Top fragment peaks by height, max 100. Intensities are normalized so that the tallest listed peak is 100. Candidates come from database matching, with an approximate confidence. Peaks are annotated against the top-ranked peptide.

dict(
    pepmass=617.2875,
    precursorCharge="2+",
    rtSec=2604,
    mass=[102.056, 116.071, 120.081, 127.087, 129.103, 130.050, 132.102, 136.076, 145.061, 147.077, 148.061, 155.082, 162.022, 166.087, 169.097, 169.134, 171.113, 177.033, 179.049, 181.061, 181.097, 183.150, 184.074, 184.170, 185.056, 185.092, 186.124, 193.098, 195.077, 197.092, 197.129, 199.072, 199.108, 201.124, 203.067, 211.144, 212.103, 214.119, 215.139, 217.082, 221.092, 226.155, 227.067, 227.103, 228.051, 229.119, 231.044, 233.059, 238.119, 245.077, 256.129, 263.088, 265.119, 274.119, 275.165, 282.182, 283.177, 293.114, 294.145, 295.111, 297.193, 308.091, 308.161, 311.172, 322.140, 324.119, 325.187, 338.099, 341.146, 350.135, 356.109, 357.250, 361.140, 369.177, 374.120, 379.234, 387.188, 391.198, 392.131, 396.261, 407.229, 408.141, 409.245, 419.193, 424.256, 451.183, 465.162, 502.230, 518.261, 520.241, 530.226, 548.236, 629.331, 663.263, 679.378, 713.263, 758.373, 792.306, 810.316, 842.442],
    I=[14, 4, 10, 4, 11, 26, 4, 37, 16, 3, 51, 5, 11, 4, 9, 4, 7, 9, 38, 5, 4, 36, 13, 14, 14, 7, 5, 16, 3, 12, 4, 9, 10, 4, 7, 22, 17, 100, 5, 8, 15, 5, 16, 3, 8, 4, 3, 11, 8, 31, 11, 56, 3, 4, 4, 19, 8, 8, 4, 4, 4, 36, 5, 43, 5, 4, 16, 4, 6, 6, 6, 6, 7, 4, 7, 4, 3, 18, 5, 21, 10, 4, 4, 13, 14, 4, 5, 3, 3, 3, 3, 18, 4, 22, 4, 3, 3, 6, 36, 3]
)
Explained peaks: 148.06 [y1 +E], 263.09 [y2 +D], 392.13 [y3 +E], 713.26 [y6 +TGY], 810.32 [y7 +P], 214.12 [b2 +VN], 311.17 [b3 +P], 424.26 [b4 +L], 679.38 [b7 +PTG], 842.44 [b8 +Y], 130.05 [y1-H2O], 245.08 [y2-H2O], 374.12 [y3-H2O], 792.31 [y7-H2O], 197.09 [b2-NH3], 294.15 [b3-NH3], 407.23 [b4-NH3], 186.12 [a2], 283.18 [a3], 396.26 [a4], 238.12 [internal PTG-H2O], 256.13 [internal PTG], 322.14 [internal TGY], 325.19 [internal NPL], 350.14 [internal GYE], 408.14 [internal YED], 409.25 [internal PLPT], 419.19 [internal PTGY], 451.18 [internal TGYE], 465.16 [internal GYED], 548.24 [internal PTGYE], 629.33 [internal PLPTGY], 663.26 [internal PTGYED], 102.06 [imm E], 136.08 [imm Y]
Candidates, best first:
1. VNPLPTGYEDE, 99%
Modified residues: none
Elemental formula: C54H80N12O21
Calculated mass: 1232.5561 Da
Organism: Mus musculus

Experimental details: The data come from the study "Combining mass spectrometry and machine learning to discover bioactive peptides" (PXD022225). Sample source (organism): Mus musculus. The analysis was done without digesting the sample with a protease. How were the ions fragmented? By HCD.